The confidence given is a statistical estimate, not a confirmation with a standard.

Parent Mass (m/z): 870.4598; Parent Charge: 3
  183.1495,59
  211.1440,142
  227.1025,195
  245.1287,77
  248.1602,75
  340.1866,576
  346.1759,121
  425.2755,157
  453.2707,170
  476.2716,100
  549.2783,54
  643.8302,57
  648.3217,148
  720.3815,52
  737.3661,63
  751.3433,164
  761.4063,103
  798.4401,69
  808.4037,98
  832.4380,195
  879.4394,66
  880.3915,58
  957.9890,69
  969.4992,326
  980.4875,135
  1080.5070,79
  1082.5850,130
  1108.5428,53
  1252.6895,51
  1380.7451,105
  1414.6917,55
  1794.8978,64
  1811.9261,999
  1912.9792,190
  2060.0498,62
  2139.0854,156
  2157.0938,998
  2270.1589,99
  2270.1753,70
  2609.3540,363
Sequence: LPELPFTPGNYGAGIIHAIGDEVTK [high, 99%]
Modifications: none | Elemental formula: C120H185N29O36 | Theoretical neutral mass: 2608.3537 Da | Precursor mass error: +1.5 ppm | Matched intensity: 85% | Backbone bonds with an ion: 16 of 24 | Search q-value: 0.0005 | Source protein: Enoyl reductase (ER) domain-containing protein (NEMVEDRAFT_v1g130055, A7SSL9) | Protein positions: 26-50 | Organism: Nematostella vectensis | Observed mass: 2608.358 Da | Order not fixed by the main ion series: L1-P2, P8-Y11, G12-A13, G20-D21, E22-V23, T24-K25
Assignments: 183.1495 = a2 | 211.1440 = b2 | 227.1025 = PE internal | 245.1287 = PF internal | 248.1602 = y2 | 340.1866 = b3 | 346.1759 = PFT internal | 425.2755 = a4 | 453.2707 = b4 | 476.2716 = y4 | 648.3217 = y6 | 761.4063 = y7 | 798.4401 = b7 | 832.4380 = y8 | 969.4992 = y9 | 1082.5850 = y10 | 1252.6895 = y12 | 1380.7451 = y14 | 1414.6917 = b14 | 1794.8978 = y18-NH3 | 1811.9261 = y18 | 1912.9792 = y19 | 2060.0498 = y20 | 2139.0854 = y21-H2O | 2157.0938 = y21 | 2270.1753 = y22 | 2609.3540 = parent

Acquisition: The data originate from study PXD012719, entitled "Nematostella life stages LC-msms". Sample from Nematostella vectensis. The digest was prepared with trypsin. The instrument used was Q Exactive. Multiply charged fragments may be listed at their singly charged m/z, since the data were charge-deconvoluted.